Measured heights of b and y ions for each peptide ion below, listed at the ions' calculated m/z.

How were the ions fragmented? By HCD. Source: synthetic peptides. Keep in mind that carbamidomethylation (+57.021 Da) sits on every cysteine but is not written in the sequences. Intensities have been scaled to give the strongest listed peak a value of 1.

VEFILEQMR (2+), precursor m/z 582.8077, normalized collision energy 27
mz=175.119 | rel=0.050 | annotation=y1
mz=229.118 | rel=0.890 | annotation=b2
mz=306.159 | rel=0.050 | annotation=y2
mz=338.676 | rel=0.030 | annotation=y5++
mz=376.187 | rel=0.470 | annotation=b3
mz=395.218 | rel=0.020 | annotation=y6++
mz=434.218 | rel=0.140 | annotation=y3
mz=468.752 | rel=0.130 | annotation=y7++
mz=489.271 | rel=0.110 | annotation=b4
mz=533.273 | rel=0.010 | annotation=y8++
mz=563.261 | rel=0.460 | annotation=y4
mz=602.355 | rel=0.030 | annotation=b5
mz=676.345 | rel=1.000 | annotation=y5
mz=789.429 | rel=0.430 | annotation=y6
mz=936.497 | rel=0.900 | annotation=y7
mz=1065.540 | rel=0.090 | annotation=y8

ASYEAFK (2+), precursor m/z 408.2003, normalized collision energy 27
mz=147.113 | rel=0.130 | annotation=y1
mz=159.076 | rel=0.340 | annotation=b2
mz=294.181 | rel=0.260 | annotation=y2
mz=329.166 | rel=0.120 | annotation=y5++
mz=365.218 | rel=0.380 | annotation=y3
mz=372.682 | rel=0.040 | annotation=y6++
mz=451.182 | rel=0.080 | annotation=b4
mz=494.261 | rel=0.430 | annotation=y4
mz=657.324 | rel=1.000 | annotation=y5
mz=744.356 | rel=0.730 | annotation=y6

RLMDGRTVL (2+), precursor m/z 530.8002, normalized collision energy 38
mz=132.102 | rel=0.130 | annotation=y1
mz=231.170 | rel=0.070 | annotation=y2
mz=270.192 | rel=0.040 | annotation=b2
mz=365.195 | rel=0.350 | annotation=b6++
mz=401.233 | rel=0.160 | annotation=b3
mz=415.719 | rel=0.190 | annotation=b7++
mz=452.750 | rel=0.040 | annotation=y8++
mz=465.253 | rel=0.150 | annotation=b8++
mz=488.319 | rel=0.020 | annotation=y4
mz=516.260 | rel=1.000 | annotation=b4
mz=545.341 | rel=0.950 | annotation=y5
mz=573.281 | rel=0.170 | annotation=b5
mz=660.367 | rel=0.130 | annotation=y6
mz=791.408 | rel=0.370 | annotation=y7
mz=904.492 | rel=0.290 | annotation=y8

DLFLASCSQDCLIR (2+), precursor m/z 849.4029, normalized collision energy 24
mz=175.119 | rel=0.170 | annotation=y1
mz=229.118 | rel=0.290 | annotation=b2
mz=288.203 | rel=0.080 | annotation=y2
mz=376.187 | rel=0.790 | annotation=b3
mz=401.287 | rel=0.050 | annotation=y3
mz=489.271 | rel=0.300 | annotation=b4
mz=526.237 | rel=0.010 | annotation=y8++
mz=560.308 | rel=0.280 | annotation=b5
mz=561.318 | rel=0.130 | annotation=y4
mz=569.753 | rel=0.050 | annotation=y9++
mz=605.271 | rel=0.060 | annotation=y10++
mz=647.340 | rel=0.070 | annotation=b6
mz=661.813 | rel=0.150 | annotation=y11++
mz=676.345 | rel=0.120 | annotation=y5
mz=735.347 | rel=0.210 | annotation=y12++
mz=804.403 | rel=0.100 | annotation=y6
mz=807.371 | rel=0.020 | annotation=b7
mz=891.435 | rel=0.290 | annotation=y7
mz=1051.466 | rel=0.340 | annotation=y8
mz=1137.488 | rel=0.020 | annotation=b10
mz=1138.498 | rel=1.000 | annotation=y9
mz=1209.535 | rel=0.790 | annotation=y10
mz=1322.619 | rel=0.230 | annotation=y11
mz=1469.688 | rel=0.030 | annotation=y12
mz=1523.687 | rel=0.020 | annotation=b13

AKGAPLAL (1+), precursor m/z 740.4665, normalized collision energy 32
mz=200.139 | rel=0.030 | annotation=b2
mz=203.139 | rel=0.070 | annotation=y2
mz=257.161 | rel=0.060 | annotation=b3
mz=316.223 | rel=0.030 | annotation=y3
mz=328.198 | rel=0.190 | annotation=b4
mz=413.276 | rel=1.000 | annotation=y4
mz=425.251 | rel=0.030 | annotation=b5
mz=484.313 | rel=0.060 | annotation=y5
mz=538.335 | rel=0.230 | annotation=b6
mz=541.334 | rel=0.030 | annotation=y6
mz=609.372 | rel=0.270 | annotation=b7
mz=669.429 | rel=0.030 | annotation=y7

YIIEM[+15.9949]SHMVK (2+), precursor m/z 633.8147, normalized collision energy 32
mz=147.113 | rel=0.370 | annotation=y1
mz=246.181 | rel=0.070 | annotation=y2
mz=277.155 | rel=0.710 | annotation=b2
mz=377.222 | rel=0.070 | annotation=y3
mz=439.199 | rel=0.060 | annotation=y7++
mz=495.741 | rel=0.260 | annotation=y8++
mz=514.281 | rel=0.080 | annotation=y4
mz=552.283 | rel=0.060 | annotation=y9++
mz=601.313 | rel=0.190 | annotation=y5
mz=748.348 | rel=0.290 | annotation=y6
mz=877.391 | rel=0.580 | annotation=y7
mz=990.475 | rel=1.000 | annotation=y8

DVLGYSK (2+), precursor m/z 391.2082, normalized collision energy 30
mz=147.113 | rel=0.150 | annotation=y1
mz=215.103 | rel=0.340 | annotation=b2
mz=234.145 | rel=0.590 | annotation=y2
mz=284.160 | rel=0.030 | annotation=y5++
mz=397.208 | rel=0.180 | annotation=y3
mz=454.230 | rel=0.610 | annotation=y4
mz=567.314 | rel=1.000 | annotation=y5

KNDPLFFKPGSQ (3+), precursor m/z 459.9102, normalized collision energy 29
mz=147.076 | rel=0.270 | annotation=y1
mz=234.108 | rel=0.100 | annotation=y2
mz=243.145 | rel=0.060 | annotation=b2
mz=291.130 | rel=0.010 | annotation=y3
mz=332.177 | rel=0.020 | annotation=y6++
mz=358.172 | rel=0.490 | annotation=b3
mz=388.183 | rel=0.840 | annotation=y4
mz=405.711 | rel=0.070 | annotation=y7++
mz=455.225 | rel=0.720 | annotation=b4
mz=516.278 | rel=0.300 | annotation=y5
mz=568.309 | rel=1.000 | annotation=b5
mz=572.811 | rel=0.020 | annotation=b10++
mz=616.327 | rel=0.040 | annotation=b11++
mz=663.346 | rel=0.470 | annotation=y6
mz=715.377 | rel=0.160 | annotation=b6
mz=810.414 | rel=0.330 | annotation=y7
mz=862.446 | rel=0.080 | annotation=b7

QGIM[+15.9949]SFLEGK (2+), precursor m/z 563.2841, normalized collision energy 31
mz=147.113 | rel=0.160 | annotation=y1
mz=186.087 | rel=0.130 | annotation=b2
mz=204.134 | rel=1.000 | annotation=y2
mz=299.171 | rel=0.150 | annotation=b3
mz=333.177 | rel=0.390 | annotation=y3
mz=414.202 | rel=0.170 | annotation=y7++
mz=446.207 | rel=0.020 | annotation=b4
mz=446.261 | rel=0.310 | annotation=y4
mz=470.744 | rel=0.120 | annotation=y8++
mz=593.329 | rel=0.270 | annotation=y5
mz=680.361 | rel=0.860 | annotation=y6
mz=793.391 | rel=0.020 | annotation=b7
mz=827.397 | rel=0.490 | annotation=y7
mz=940.481 | rel=0.090 | annotation=y8
mz=979.455 | rel=0.040 | annotation=b9
mz=997.502 | rel=0.140 | annotation=y9

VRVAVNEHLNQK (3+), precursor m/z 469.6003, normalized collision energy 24
mz=147.113 | rel=0.394 | annotation=y1
mz=256.177 | rel=0.030 | annotation=b2
mz=275.171 | rel=0.091 | annotation=y2
mz=320.182 | rel=0.455 | annotation=y5++
mz=389.214 | rel=0.288 | annotation=y3
mz=426.282 | rel=0.258 | annotation=b4
mz=441.725 | rel=0.151 | annotation=y7++
mz=453.251 | rel=1.000 | annotation=b8++
mz=502.298 | rel=0.742 | annotation=y4
mz=509.793 | rel=0.333 | annotation=b9++
mz=525.351 | rel=0.348 | annotation=b5
mz=566.815 | rel=0.742 | annotation=b10++
mz=576.312 | rel=0.167 | annotation=y10++
mz=630.844 | rel=0.818 | annotation=b11++
mz=768.436 | rel=0.712 | annotation=b7
mz=882.443 | rel=0.045 | annotation=y7
mz=905.495 | rel=0.045 | annotation=b8

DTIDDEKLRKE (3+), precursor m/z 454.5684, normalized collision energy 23
mz=217.082 | rel=0.130 | annotation=b2
mz=401.743 | rel=0.060 | annotation=y6++
mz=459.256 | rel=0.050 | annotation=y7++
mz=516.770 | rel=0.350 | annotation=y8++
mz=573.312 | rel=1.000 | annotation=y9++
mz=623.836 | rel=0.050 | annotation=y10++

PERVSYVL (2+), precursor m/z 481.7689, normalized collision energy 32
mz=132.102 | rel=0.230 | annotation=y1
mz=231.170 | rel=0.070 | annotation=y2
mz=285.156 | rel=0.070 | annotation=b5++
mz=366.687 | rel=0.110 | annotation=b6++
mz=383.204 | rel=0.050 | annotation=b3
mz=416.222 | rel=0.020 | annotation=b7++
mz=481.266 | rel=0.020 | annotation=y4
mz=482.272 | rel=0.040 | annotation=b4
mz=569.304 | rel=0.200 | annotation=b5
mz=732.367 | rel=1.000 | annotation=b6
mz=736.435 | rel=0.020 | annotation=y6
mz=831.436 | rel=0.260 | annotation=b7
mz=865.478 | rel=0.030 | annotation=y7

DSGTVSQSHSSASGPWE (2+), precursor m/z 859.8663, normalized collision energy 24
mz=148.060 | rel=0.090 | annotation=y1
mz=334.140 | rel=0.160 | annotation=y2
mz=361.135 | rel=0.360 | annotation=b4
mz=431.193 | rel=1.000 | annotation=y3
mz=460.204 | rel=0.210 | annotation=b5
mz=488.214 | rel=0.640 | annotation=y4
mz=575.246 | rel=0.490 | annotation=y5
mz=644.774 | rel=0.090 | annotation=b14++
mz=646.283 | rel=0.180 | annotation=y6
mz=675.294 | rel=0.120 | annotation=b7
mz=693.300 | rel=0.300 | annotation=b15++
mz=758.837 | rel=0.090 | annotation=y15++
mz=820.347 | rel=0.080 | annotation=y8
mz=986.417 | rel=0.090 | annotation=b10
mz=1044.438 | rel=0.200 | annotation=y10
mz=1073.449 | rel=0.140 | annotation=b11
mz=1144.487 | rel=0.410 | annotation=b12
mz=1172.497 | rel=0.090 | annotation=y11
mz=1231.519 | rel=0.340 | annotation=b13
mz=1259.529 | rel=0.520 | annotation=y12
mz=1288.540 | rel=0.410 | annotation=b14
mz=1358.597 | rel=0.110 | annotation=y13

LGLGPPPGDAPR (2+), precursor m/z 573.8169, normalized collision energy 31
mz=171.113 | rel=0.090 | annotation=b2
mz=175.119 | rel=0.030 | annotation=y1
mz=272.172 | rel=0.040 | annotation=y2
mz=284.197 | rel=0.040 | annotation=b3
mz=306.659 | rel=0.080 | annotation=y6++
mz=341.218 | rel=0.080 | annotation=b4
mz=343.209 | rel=0.140 | annotation=y3
mz=355.185 | rel=0.360 | annotation=y7++
mz=403.711 | rel=1.000 | annotation=y8++
mz=432.222 | rel=0.160 | annotation=y9++
mz=438.271 | rel=0.030 | annotation=b5
mz=488.764 | rel=0.010 | annotation=y10++
mz=515.257 | rel=0.030 | annotation=y5
mz=517.275 | rel=0.030 | annotation=y11++
mz=612.310 | rel=0.350 | annotation=y6
mz=709.363 | rel=0.730 | annotation=y7
mz=806.416 | rel=0.610 | annotation=y8
mz=863.437 | rel=0.510 | annotation=y9
mz=976.521 | rel=0.030 | annotation=y10
mz=1033.542 | rel=0.070 | annotation=y11